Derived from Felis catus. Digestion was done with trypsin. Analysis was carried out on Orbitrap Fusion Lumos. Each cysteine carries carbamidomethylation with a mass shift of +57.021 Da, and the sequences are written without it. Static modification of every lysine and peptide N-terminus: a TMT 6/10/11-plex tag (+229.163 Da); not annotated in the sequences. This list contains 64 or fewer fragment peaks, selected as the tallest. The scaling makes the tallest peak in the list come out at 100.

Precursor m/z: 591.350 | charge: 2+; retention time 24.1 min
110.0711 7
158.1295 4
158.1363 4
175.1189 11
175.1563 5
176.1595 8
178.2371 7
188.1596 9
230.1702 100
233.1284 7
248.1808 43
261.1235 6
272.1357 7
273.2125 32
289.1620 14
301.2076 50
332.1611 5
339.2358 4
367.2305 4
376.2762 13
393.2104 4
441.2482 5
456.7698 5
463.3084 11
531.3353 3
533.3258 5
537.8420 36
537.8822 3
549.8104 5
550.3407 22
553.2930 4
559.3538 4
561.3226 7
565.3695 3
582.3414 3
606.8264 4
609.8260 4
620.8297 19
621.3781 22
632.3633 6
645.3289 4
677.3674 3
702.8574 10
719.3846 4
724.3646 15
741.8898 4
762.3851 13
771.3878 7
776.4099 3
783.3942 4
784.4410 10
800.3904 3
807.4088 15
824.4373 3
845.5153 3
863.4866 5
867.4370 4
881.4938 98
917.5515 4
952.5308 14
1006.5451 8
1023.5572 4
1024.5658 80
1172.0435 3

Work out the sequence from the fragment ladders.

From precursor m/z 591.350 and charge 2+, the neutral mass comes to 1180.685 Da.

y-ion series, C-terminus onward, starting at 19.018 (water plus a proton):
y1 376.2762: +357.2584 = K(+229.16)
y2 463.3084: +87.0322 = S
y3 550.3407: +87.0323 = S
y4 621.3781: +71.0374 = A
y5 784.4410: +163.0629 = Y
y6 881.4938: +97.0528 = P
From the final y ion to the full peptide (MH+): 300.20 = A with the terminal +229.16

The b ions, taken from the N-terminus, build up from a proton (1.007):
b1 301.2076: +300.2003 = A with the terminal +229.16
b3 561.3226: +260.1150 = a gap that may be L/I + M(+15.99), or P + Y (this step gives no order)
b4 632.3633: +71.0407 = A
Spacing between the final b ion and MH+ minus water: 531.32 = a gap (residues unknown)

APYASSK matches; calculated mass 1180.686 Da.

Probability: 99%
Annotation:
tag ion: 230.1702
a1: 273.2125
b1: 301.2076
int PYA: 332.1611
y1: 376.2762
y6^2: 441.2482
y2: 463.3084
a3: 533.3258
y3: 550.3407
b3: 561.3226
precursor-H2O^2: 582.3414
y4: 621.3781
b4: 632.3633
y5: 784.4410
y6-H2O: 863.4866
y6: 881.4938